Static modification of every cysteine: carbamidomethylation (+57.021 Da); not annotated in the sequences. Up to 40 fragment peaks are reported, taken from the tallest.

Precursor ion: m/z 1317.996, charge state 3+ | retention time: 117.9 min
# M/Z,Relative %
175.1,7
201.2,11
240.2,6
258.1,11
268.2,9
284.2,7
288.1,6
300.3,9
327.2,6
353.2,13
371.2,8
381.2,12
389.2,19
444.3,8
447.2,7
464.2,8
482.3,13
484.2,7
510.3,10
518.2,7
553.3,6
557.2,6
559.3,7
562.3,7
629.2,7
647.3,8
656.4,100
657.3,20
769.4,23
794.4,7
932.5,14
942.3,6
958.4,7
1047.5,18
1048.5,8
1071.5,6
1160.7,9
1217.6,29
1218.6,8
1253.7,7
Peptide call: AESTEEFNSVLYNEHTTLVEQSLLGLDYLPGILEK
Reliability: 0.90
PTMs: none | Elemental formula: C177H275N41O61 | Cleavages seen: 13 of 34 | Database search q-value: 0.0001 | Protein match: Putative virion structural protein 4 (SPN3US_0050, G5DEE3)
Peak identities:
201.2  b2
258.1  y2-H2O
288.1  b3
371.2  y3-H2O or b4-H2O
389.2  y3
518.2  b5
559.3  y5
629.2  b6-H2O
647.3  b6
656.4  y6
657.3  y6 13C
769.4  y7
794.4  b7
932.5  y8
1047.5  y9
1048.5  y9 13C
1160.7  y10
1217.6  y11
1218.6  y11 13C

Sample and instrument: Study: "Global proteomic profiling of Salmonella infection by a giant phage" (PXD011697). Sample: Salmonella phage SPN3US. Sample conditions: material: cells; medium: M9CA medium with glucose. Proteins were proteolysed with trypsin. Acquisition was done on Orbitrap Fusion Lumos. Low-resolution MS/MS; allow 0.5 m/z on fragment masses.